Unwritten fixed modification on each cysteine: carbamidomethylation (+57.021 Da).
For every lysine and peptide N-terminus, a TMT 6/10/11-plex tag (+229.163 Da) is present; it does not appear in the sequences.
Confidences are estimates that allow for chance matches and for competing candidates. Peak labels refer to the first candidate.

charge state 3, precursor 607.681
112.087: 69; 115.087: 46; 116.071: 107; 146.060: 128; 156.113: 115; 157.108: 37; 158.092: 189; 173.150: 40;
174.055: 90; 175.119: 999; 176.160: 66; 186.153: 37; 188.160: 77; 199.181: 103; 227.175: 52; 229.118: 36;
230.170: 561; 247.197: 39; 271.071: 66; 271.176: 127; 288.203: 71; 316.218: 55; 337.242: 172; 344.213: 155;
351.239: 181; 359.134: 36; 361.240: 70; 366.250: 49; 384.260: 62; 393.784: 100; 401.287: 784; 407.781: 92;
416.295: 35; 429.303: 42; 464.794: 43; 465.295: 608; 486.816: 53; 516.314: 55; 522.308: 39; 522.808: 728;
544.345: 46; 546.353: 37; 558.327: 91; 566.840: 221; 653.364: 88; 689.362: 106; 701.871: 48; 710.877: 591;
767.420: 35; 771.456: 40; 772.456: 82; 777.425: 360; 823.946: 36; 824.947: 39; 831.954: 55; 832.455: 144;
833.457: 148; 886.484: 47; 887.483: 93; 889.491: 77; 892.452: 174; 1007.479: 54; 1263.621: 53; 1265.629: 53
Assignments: 112.087 -> imm. R-NH3; 157.108 -> y1-H2O; 158.092 -> y1-NH3; 175.119 -> y1; 199.181 -> int LL-CO; 227.175 -> int LL; 229.118 -> int LD; 230.170 -> whole tag; 271.176 -> y2-NH3; 288.203 -> y2; 316.218 -> a1; 344.213 -> b1; 351.239 -> b2 2+; 384.260 -> y3-NH3; 401.287 -> y3; 407.781 -> b3 2+; 465.295 -> b4 2+; 516.314 -> y4; 522.808 -> b5 2+; 558.327 -> b6 2+; 653.364 -> b7 2+; 689.362 -> y5-NH3; 701.871 -> b8-H2O 2+; 710.877 -> b8 2+; 767.420 -> b9 2+; 777.425 -> y6; 892.452 -> y7; 1007.479 -> y8
Leading candidate: NKLDDAW(+3.99)DLLR
Probability: 90%
PTMs: oxidation to kynurenine on W7 | Elemental formula: C75[13C]8H135N19[15N]2O24 | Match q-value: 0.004 | Taxon: Mus musculus | Order not fixed by the main ion series: none

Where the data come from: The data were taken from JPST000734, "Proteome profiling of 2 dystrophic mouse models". The sample is from Mus musculus. Conditions of this sample: strain: C57BL/6 background; material: tibialis anterior muscle; health: mixed: healthy and Duchenne muscular dystrophy models; time: 80 weeks of age; multiplexed genotypes: wild type, mdx, mdx52 (3 mice each); fraction: IEF fraction 46. Proteins were proteolysed with trypsin. For these measurements the instrument was Q Exactive and fragmentation was done by HCD.